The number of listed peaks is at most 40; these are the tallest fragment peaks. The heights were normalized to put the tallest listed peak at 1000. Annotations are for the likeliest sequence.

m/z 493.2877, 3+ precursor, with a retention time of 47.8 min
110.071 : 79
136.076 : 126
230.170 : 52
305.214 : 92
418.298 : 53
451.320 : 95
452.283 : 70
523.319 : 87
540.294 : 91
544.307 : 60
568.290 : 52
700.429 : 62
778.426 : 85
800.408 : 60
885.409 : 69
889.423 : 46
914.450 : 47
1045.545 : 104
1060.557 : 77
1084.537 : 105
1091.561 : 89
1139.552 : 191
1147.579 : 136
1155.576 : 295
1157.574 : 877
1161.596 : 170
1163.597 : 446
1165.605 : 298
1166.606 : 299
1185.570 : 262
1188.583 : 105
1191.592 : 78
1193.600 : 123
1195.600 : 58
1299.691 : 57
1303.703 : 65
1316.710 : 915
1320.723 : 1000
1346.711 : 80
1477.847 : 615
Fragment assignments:
451.320 y1 +K[TMTpro]
1060.557 y7
418.298 b1 +[TMTpro]-I
800.408 b5
914.450 b6 +N
1477.847 parent
305.214 cleaved tag
ID: [TMTpro]-IGSTDNIK[TMTpro] with a sodium ion in place of a proton (+21.982 Da); the site is not settled
Certainty: about even
Observed mass: 1476.841 Da

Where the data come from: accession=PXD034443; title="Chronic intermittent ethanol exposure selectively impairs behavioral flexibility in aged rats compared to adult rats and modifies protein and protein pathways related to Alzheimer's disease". The sample derives from Rattus norvegicus. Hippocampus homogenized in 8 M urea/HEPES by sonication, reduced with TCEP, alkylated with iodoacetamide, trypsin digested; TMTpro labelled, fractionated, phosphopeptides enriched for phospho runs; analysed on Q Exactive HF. Experimental condition: material: hippocampus; time: aged (70 weeks old at start); tmt mix: ethanol gavage and water gavage rats; fraction: 6. Digestion of the proteins employed trypsin. The peptides were measured on Q Exactive HF.